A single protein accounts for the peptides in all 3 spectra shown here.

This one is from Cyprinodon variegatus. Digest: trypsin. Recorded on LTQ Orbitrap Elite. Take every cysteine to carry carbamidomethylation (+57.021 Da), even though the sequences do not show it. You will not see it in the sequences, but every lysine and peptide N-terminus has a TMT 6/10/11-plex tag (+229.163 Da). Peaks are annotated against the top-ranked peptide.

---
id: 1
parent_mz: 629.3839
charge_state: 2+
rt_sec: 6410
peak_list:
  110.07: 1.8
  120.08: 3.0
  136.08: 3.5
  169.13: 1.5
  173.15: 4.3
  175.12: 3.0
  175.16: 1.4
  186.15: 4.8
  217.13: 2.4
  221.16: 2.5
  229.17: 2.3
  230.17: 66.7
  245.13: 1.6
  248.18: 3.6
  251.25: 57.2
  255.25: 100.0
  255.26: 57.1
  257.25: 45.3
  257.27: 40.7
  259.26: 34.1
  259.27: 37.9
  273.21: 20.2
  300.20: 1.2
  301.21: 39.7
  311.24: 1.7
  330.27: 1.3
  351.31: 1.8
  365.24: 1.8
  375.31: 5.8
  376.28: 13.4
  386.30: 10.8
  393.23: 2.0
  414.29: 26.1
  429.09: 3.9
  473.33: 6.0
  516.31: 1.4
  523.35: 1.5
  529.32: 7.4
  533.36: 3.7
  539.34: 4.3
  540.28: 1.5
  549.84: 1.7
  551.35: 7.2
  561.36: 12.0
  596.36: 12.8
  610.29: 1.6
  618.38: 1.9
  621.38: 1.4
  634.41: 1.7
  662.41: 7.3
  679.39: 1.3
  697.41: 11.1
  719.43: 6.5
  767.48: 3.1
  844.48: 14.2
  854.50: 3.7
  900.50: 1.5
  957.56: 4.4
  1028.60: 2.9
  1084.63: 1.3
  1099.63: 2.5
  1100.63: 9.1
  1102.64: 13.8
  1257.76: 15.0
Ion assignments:
120.08 → immonium F
136.08 → immonium Y
230.17 → intact tag
273.21 → a1
301.21 → b1
376.28 → y1
386.30 → a2
414.29 → b2
533.36 → a3
539.34 → y2
561.36 → b3
596.36 → y3
634.41 → a4
662.41 → b4
679.39 → y4-H2O
697.41 → y4
719.43 → b5
844.48 → y5
957.56 → y6
1257.76 → precursor
Proposed peptide: AIFTGYK
Conf.: confident, 99%

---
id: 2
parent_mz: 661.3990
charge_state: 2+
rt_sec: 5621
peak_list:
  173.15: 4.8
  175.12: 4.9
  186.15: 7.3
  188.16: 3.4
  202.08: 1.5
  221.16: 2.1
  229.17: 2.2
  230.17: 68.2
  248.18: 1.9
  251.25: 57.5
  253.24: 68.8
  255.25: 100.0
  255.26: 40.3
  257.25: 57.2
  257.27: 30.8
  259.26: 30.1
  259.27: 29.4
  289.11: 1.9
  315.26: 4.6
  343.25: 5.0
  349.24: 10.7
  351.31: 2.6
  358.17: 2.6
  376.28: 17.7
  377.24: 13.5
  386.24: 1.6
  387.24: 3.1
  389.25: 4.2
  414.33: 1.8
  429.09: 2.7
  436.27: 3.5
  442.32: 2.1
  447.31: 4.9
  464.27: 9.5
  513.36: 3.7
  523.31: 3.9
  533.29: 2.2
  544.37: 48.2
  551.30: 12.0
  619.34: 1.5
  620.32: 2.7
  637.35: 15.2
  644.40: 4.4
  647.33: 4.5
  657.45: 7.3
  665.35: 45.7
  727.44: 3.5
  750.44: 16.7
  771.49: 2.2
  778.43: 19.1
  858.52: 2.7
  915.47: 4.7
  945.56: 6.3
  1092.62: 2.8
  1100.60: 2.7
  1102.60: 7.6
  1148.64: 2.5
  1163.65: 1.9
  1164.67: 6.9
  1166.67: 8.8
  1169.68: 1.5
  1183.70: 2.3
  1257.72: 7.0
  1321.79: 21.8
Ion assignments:
230.17 → intact tag
289.11 → SSN internal
349.24 → a1
376.28 → y1
377.24 → b1
436.27 → a2
447.31 → y2
464.27 → b2
523.31 → a3
533.29 → b3-H2O
544.37 → y3
551.30 → b3
637.35 → a4
647.33 → b4-H2O
657.45 → y4
665.35 → b4
750.44 → a5
771.49 → y5
778.43 → b5
858.52 → y6
945.56 → y7
1321.79 → precursor
Proposed peptide: FSSNLPAK
Conf.: confident, 99%

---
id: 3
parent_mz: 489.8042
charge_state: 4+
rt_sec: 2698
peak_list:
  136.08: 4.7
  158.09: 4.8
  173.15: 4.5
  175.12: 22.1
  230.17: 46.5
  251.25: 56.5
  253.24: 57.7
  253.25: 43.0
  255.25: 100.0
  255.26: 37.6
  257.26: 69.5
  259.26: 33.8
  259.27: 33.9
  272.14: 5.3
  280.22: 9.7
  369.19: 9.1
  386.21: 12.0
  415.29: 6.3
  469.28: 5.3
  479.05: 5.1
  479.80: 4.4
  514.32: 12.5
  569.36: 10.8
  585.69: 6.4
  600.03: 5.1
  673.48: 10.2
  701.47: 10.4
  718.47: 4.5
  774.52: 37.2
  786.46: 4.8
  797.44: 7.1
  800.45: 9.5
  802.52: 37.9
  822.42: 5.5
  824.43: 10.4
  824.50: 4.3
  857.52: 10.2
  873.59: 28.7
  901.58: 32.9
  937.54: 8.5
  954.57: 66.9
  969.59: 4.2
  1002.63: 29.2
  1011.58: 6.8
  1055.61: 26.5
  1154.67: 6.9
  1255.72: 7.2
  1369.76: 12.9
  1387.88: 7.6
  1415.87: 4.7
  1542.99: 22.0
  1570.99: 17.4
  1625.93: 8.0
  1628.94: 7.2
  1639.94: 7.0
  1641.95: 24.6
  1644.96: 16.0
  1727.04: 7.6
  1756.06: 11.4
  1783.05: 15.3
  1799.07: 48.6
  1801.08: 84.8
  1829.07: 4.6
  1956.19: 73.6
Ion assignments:
158.09 → y1-NH3
175.12 → y1
230.17 → intact tag
272.14 → y2-NH3
369.19 → y3-NH3
386.21 → y3
469.28 → y7-NH3²⁺
569.36 → KPN internal
673.48 → a2
701.47 → b2
774.52 → a3
802.52 → b3
857.52 → y6
873.59 → a4
901.58 → b4
937.54 → y7-NH3
954.57 → y7
1002.63 → b5
1055.61 → y8
1154.67 → y9
1255.72 → y10
1369.76 → y11
1542.99 → a9
1570.99 → b9
1956.19 → precursor
Proposed peptide: KNTVTPGGKPNR
Conf.: confident, 99%

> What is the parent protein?
Large ribosomal subunit protein eL33 (A0A3Q2G7M4).

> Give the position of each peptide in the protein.
AIFTGYK (9-15), KNTVTPGGKPNR (55-66), FSSNLPAK (88-95).

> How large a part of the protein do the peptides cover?
27 of 110 residues covered (25%).